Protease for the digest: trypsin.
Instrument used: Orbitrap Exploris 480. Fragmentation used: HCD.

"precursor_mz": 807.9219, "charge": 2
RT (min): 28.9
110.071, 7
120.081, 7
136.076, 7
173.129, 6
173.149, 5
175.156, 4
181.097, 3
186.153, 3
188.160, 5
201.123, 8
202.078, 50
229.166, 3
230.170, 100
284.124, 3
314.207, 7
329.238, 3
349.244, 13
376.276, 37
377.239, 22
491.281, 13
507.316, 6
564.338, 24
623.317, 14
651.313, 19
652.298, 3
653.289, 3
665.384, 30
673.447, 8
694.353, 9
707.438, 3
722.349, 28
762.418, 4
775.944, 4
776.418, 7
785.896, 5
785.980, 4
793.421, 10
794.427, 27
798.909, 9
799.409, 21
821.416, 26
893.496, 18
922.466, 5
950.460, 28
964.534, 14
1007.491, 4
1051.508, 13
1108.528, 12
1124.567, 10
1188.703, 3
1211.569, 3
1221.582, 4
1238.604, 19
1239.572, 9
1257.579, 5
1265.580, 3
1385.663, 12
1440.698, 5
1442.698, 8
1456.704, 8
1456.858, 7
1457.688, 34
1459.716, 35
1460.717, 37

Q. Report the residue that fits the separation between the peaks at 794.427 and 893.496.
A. Observed 99.069, residue mass 99.068, matched to valine (V).

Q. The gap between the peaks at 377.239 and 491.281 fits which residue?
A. The spacing of 114.042 matches asparagine (N), whose residue mass is 114.043.

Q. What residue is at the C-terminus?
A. The residue is lysine (K).

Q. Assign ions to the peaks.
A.
  376.276 y1 +K[TMT6plex]
  507.316 y2 +M
  564.338 y3 +G
  665.384 y4 +T
  794.427 y5 +E
  893.496 y6 +V
  964.534 y7 +A
  1124.567 y8 +C[Carbamidomethyl]
  1238.604 y9 +N
  377.239 b1 +[TMT6plex]-F
  491.281 b2 +N
  651.313 b3 +C[Carbamidomethyl]
  722.349 b4 +A
  821.416 b5 +V
  950.460 b6 +E
  1051.508 b7 +T
  1108.528 b8 +G
  1239.572 b9 +M
  776.418 y5-H2O
  349.244 a1
  623.317 a3
  694.353 a4
  793.421 a5
  922.466 a6
  1211.569 a9
  799.409 precursor-NH3^2
  120.081 imm F
  230.170 tag ion

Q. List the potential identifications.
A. [TMT6plex]-FNC[Carbamidomethyl]AVETGMK[TMT6plex]
Certainty: 0.99

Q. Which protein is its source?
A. oxoglutarate dehydrogenase (succinyl-transferring) (EU348_07545, A0A411DKZ5, Chryseobacterium indologenes), residues 135 to 144; the same sequence is also encoded elsewhere (other genes: 5).